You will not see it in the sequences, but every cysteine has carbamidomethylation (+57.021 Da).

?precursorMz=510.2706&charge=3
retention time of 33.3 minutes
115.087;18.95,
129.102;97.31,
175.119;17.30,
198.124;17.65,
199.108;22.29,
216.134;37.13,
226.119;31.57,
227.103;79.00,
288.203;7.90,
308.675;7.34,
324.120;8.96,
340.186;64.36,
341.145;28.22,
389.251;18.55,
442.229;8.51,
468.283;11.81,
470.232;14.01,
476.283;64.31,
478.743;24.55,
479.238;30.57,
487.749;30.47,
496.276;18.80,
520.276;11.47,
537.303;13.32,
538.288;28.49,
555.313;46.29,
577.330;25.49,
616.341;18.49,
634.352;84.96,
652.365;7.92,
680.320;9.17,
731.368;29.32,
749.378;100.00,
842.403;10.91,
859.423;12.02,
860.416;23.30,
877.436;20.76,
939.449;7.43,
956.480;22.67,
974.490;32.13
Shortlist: {"SKPELPQDGTSTLR": 0.98}
Error: +0.4 ppm; Matched intensity: 84%; Bond coverage: 11 of 13; Protein match: Proenkephalin-A (PENK, P01210); Position in protein: 72-85; Species: Homo sapiens
Labelled peaks: 175.119 = y1+; 288.203 = y2+; 389.251 = y3+; 476.283 = y4+; 577.330 = y5+; 634.352 = y6+; 749.378 = y7+; 877.436 = y8+; 974.490 = y9+; 487.749 = y9++; 216.134 = b2+; 442.229 = b4+; 555.313 = b5+; 652.365 = b6+; 616.341 = y6-H2O+; 308.675 = y6-H2O++; 731.368 = y7-H2O+; 859.423 = y8-H2O+; 860.416 = y8-NH3+; 956.480 = y9-H2O+; 478.743 = y9-H2O++; 479.238 = y9-NH3++; 198.124 = b2-H2O+; 199.108 = b2-NH3+; 537.303 = b5-H2O+; 538.288 = b5-NH3+; 226.119 = internal PQ; 227.103 = internal PE; 340.186 = internal PEL; 341.145 = internal PQD; 468.283 = internal KPEL; 680.320 = internal PELPQD

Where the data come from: Taxonomy: Homo sapiens. MS/MS fragmentation: HCD.